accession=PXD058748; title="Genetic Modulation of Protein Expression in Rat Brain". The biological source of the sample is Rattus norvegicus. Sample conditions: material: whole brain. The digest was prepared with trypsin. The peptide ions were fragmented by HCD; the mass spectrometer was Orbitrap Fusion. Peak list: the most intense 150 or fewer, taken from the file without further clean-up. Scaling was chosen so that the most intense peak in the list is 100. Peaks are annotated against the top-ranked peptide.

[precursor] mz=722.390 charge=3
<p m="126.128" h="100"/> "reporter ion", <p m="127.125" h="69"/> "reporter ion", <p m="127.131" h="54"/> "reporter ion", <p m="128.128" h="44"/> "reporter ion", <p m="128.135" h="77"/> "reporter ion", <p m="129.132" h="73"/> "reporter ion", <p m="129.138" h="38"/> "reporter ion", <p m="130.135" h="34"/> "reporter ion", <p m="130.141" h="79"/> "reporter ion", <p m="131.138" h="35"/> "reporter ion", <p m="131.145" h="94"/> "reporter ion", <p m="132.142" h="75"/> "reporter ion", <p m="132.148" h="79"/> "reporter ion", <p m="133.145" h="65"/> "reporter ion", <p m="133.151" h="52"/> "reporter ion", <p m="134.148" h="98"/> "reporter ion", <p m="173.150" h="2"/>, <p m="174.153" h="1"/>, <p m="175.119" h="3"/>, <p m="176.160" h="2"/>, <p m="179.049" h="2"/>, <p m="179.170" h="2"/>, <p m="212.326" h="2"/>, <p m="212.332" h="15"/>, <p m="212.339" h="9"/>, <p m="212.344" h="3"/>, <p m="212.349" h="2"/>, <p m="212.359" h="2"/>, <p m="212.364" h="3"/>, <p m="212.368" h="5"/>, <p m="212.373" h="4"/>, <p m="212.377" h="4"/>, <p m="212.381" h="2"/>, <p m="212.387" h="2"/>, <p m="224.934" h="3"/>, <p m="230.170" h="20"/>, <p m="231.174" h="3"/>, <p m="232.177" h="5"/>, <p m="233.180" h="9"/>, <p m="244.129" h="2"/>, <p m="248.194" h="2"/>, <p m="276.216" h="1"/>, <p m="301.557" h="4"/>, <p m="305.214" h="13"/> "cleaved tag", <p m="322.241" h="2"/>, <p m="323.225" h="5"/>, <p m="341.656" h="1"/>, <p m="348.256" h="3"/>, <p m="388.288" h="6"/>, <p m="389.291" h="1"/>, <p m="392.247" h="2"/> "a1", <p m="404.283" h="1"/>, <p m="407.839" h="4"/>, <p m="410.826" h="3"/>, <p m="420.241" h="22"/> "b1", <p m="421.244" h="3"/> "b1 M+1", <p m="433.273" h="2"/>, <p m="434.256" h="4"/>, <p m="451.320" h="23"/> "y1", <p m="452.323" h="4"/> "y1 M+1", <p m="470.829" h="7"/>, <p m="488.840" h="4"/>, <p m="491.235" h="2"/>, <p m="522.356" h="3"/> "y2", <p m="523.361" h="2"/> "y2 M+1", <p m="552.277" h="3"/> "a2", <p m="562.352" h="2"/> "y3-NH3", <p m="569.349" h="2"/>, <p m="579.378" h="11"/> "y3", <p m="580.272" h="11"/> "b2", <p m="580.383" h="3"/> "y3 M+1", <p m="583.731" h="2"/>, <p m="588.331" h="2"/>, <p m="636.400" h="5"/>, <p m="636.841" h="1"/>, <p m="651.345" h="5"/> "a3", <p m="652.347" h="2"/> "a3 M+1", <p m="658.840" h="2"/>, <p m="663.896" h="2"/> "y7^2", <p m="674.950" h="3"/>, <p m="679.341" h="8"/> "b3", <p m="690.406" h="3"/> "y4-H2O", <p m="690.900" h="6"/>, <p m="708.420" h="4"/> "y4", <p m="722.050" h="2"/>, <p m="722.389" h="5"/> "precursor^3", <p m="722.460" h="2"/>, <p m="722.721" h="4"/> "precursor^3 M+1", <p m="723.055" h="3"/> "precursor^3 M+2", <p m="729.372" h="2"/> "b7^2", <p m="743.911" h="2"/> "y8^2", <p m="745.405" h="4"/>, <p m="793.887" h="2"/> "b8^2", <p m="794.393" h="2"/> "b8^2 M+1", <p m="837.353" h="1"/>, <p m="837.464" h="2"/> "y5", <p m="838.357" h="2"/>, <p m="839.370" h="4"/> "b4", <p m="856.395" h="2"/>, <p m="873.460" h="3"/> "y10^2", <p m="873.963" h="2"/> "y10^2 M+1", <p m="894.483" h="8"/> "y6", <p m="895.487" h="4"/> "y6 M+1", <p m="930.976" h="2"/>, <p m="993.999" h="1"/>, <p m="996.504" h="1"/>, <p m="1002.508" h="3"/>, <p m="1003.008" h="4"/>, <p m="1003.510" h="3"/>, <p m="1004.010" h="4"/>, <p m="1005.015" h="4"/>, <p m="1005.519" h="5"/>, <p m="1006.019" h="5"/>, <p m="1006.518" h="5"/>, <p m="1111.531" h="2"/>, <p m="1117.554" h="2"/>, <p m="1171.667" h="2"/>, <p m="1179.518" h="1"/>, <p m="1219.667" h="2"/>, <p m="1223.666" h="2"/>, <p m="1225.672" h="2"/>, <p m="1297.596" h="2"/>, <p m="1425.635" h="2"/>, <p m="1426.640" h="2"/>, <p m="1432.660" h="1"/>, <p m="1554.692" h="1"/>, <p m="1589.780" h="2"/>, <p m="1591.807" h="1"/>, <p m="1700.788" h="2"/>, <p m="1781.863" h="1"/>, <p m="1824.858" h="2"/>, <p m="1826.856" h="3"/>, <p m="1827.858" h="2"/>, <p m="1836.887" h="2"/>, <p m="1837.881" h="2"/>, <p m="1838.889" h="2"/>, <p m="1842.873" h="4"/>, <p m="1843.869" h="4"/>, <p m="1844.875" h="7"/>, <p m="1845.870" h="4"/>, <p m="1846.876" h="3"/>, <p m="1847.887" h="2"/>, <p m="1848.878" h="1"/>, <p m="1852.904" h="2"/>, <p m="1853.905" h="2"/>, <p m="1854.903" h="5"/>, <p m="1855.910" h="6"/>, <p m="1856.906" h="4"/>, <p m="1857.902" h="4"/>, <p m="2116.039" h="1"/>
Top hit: (+304.21)-DC(+57.02)VC(+57.02)K(+304.21)GEEGAK(+304.21)
Conf.: 0.99
Chemical formula: C72[13C]21H156N18[15N]6O29S2 | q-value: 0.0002 | Organism: Rattus norvegicus | Neutral mass: 2164.148 Da | Residues the ladder does not order: none